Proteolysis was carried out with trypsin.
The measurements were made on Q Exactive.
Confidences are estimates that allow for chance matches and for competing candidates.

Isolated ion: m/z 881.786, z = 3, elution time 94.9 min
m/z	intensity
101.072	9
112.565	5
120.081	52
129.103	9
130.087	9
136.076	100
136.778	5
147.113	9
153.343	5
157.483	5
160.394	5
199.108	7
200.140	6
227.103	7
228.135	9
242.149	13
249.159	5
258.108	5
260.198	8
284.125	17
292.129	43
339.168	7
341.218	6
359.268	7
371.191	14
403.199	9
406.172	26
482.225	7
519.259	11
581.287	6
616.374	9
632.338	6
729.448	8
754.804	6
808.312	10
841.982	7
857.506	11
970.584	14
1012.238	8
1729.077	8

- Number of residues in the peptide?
  The peptide has 22 residues.

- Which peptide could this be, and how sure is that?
  1) YQNLLPEGFFDDAYIQLEQVLK (firm, 99%)

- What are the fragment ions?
  imm Y at 136.076; imm F at 120.081; b2 at 292.129; b3 at 406.172; internal PEG at 284.125; y8 at 970.584; internal QLE at 371.191; internal IQ at 242.149; y7 at 857.506; b4 at 519.259; internal NL at 228.135; y1 at 147.113; imm Q at 101.072; y5 at 616.374; y1-NH3 at 130.087; y1-H2O at 129.103; y6 at 729.448; y2 at 260.198; y3 at 359.268; internal PE-CO at 199.108; internal PE at 227.103; internal NL-CO at 200.140; b5 at 632.338; internal NLL at 341.218; internal EQ at 258.108

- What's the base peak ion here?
  Identity of m/z 136.076: imm Y - the immonium ion of tyrosine.

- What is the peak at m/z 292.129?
  m/z 292.129 is identified as b2, representing the first 2 residues (YQ), charge 1+.

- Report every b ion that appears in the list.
  b2, b3, b4 and b5.